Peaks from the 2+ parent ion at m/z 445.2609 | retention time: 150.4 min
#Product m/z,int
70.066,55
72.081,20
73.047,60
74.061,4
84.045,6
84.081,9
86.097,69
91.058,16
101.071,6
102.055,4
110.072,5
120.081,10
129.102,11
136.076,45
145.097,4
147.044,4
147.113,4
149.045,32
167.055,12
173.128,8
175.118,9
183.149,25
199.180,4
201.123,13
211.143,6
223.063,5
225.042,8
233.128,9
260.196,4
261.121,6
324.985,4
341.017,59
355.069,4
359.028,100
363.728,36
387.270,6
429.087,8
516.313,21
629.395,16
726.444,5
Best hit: YPIELVR - 99%
Modified residues: none | Formula: C42H68N10O11 | Mass error: +0.4 ppm | Share of listed intensity explained: 46% | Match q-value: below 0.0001 | Neutral mass: 888.507 Da
Labelled peaks: Imm-P (70.07) | Imm-V (72.08) | Imm-E-H2O (84.05) | Imm-L/I (86.10) | Imm-E (102.06) | Imm-Y (136.08) | y1 (175.12) | int. PI-CO (183.15) | int. PI (211.14) | a2 (233.13) | b2 (261.12) | y6++ (363.73) | y3 (387.27) | y4 (516.31) | y5 (629.40) | y6 (726.44)

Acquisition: Species: Trichoplax sp. H2. Experimental condition: material: whole animals. Digestion: trypsin. Note that the data were acquired on Q Exactive with HCD fragmentation.